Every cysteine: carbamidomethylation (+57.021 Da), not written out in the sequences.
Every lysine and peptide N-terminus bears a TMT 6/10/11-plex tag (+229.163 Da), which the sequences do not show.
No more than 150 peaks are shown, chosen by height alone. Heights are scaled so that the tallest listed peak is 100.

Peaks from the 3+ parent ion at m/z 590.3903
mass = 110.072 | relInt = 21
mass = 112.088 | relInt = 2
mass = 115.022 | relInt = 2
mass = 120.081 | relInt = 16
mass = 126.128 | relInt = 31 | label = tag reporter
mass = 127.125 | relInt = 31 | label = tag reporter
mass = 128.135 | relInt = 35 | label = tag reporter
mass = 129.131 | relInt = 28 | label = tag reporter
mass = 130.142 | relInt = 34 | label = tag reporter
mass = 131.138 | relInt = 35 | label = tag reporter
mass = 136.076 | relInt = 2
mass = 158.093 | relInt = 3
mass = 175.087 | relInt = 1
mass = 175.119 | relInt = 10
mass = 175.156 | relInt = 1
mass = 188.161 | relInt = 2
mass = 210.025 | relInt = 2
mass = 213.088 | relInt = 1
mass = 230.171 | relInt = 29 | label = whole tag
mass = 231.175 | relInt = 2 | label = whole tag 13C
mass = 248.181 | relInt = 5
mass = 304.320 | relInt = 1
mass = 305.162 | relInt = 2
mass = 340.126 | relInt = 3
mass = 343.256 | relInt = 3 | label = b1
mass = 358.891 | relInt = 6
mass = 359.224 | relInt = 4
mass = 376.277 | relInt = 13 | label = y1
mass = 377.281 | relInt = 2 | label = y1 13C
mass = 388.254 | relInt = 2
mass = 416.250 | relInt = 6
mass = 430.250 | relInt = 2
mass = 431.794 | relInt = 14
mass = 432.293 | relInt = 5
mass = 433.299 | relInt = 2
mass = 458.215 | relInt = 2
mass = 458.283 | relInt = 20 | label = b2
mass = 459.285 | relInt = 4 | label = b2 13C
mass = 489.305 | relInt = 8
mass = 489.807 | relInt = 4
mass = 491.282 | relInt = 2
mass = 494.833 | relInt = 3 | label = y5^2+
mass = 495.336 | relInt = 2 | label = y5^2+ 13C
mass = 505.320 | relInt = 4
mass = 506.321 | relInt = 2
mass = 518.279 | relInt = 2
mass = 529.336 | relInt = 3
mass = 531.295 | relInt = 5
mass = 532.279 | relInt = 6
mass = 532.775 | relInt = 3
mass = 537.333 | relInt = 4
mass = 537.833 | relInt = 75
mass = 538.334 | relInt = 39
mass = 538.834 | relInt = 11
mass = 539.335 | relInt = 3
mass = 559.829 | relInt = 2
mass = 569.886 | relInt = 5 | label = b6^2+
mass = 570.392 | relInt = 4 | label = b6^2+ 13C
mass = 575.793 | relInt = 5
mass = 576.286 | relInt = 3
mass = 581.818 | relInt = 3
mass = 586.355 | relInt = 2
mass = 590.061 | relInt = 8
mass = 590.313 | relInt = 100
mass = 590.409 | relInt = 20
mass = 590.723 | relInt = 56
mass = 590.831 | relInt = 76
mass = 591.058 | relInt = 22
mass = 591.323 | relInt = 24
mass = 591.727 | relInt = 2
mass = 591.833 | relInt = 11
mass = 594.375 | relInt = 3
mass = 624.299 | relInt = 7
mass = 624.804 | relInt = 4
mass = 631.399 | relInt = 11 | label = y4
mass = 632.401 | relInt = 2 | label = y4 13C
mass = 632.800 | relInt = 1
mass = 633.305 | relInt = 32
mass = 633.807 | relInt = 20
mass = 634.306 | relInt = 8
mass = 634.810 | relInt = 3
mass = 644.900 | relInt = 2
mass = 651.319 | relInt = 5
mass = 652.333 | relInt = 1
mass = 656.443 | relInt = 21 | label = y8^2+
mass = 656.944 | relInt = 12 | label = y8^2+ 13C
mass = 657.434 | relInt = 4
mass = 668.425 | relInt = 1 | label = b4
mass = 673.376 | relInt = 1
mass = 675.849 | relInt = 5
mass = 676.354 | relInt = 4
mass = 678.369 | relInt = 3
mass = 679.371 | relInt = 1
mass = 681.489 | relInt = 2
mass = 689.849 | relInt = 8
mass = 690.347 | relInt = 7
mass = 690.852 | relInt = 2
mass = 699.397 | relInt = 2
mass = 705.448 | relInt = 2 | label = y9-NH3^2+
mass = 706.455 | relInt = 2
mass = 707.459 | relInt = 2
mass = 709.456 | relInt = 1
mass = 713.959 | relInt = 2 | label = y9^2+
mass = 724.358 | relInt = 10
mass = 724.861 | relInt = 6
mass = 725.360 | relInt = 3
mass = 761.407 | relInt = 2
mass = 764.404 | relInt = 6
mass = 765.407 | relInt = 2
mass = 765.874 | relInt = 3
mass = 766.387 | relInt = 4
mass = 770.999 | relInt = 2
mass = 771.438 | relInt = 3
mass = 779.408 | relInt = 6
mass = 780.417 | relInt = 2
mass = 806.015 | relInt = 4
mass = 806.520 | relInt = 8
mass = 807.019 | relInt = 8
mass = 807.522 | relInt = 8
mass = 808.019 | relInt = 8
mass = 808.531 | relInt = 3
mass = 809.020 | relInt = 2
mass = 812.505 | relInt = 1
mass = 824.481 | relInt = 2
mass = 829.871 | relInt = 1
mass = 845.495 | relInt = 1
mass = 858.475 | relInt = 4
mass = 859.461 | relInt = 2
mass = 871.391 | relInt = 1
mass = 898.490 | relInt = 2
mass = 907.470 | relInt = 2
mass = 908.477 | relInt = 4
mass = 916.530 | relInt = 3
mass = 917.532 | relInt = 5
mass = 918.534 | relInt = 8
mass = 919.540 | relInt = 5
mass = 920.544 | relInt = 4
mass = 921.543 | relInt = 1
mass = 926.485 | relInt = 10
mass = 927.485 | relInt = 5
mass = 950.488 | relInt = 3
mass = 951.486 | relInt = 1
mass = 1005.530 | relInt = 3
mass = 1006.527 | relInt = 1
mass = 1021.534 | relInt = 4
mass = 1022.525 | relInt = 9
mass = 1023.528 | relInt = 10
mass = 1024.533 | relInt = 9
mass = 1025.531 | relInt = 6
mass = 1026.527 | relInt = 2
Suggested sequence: LDPLIKPTGK
Estimated confidence: very strong
Modifications: only the fixed ones
Theoretical neutral mass: 1768.1431 Da
Precursor error: +3.4 ppm

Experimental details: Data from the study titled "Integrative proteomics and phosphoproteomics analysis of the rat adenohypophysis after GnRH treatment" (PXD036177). The sample was taken from Rattus norvegicus. Sample conditions: material: adenohypophysis; multiplexed conditions: negative control and GnRH (gonadorelin) treated. Enzyme used for proteolysis: trypsin. Mass spectrometer Q Exactive HF, fragmentation HCD.